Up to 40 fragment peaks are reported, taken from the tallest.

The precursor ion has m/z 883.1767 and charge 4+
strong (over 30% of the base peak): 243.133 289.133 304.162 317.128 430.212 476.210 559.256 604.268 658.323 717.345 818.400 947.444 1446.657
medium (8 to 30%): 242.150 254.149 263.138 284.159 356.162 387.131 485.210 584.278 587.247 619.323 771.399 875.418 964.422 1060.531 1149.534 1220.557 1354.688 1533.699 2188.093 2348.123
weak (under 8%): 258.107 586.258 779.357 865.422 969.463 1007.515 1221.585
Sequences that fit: {"[+57.0215]-C[+57.0215]VLEVISDSLSKPSPMPVSPEC[+57.0215]LETLQGDER": "likely, 75%"}
Neutral mass: 3528.678 Da
Ions assigned: 304.16 y2 +ER, 476.21 y4 +GD, 604.27 y5 +Q, 818.40 y7 +TL, 947.44 y8 +E, 1060.53 y9 +L, 1220.56 y10 +C[+57.0215], 1446.66 y12 +PE, 1533.70 y13 +S, 317.13 b2 +[+57.0215]-C[+57.0215]V, 430.21 b3 +L, 559.26 b4 +E, 658.32 b5 +V, 586.26 y5-H2O, 587.25 y5-NH3, 289.13 a2, 242.15 int(LQ), 243.13 int(LE), 284.16 int(PVS), 387.13 int(PEC[+57.0215])

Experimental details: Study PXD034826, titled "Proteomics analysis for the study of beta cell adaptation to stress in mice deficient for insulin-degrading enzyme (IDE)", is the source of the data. The sample was obtained from Mus musculus. Sample conditions: strain: NOD; material: pancreatic islets. The digesting enzyme was trypsin. Spectrometer: timsTOF. Peaks come from MaxQuant's processed lists, in which most multiply charged fragments are given as 1+.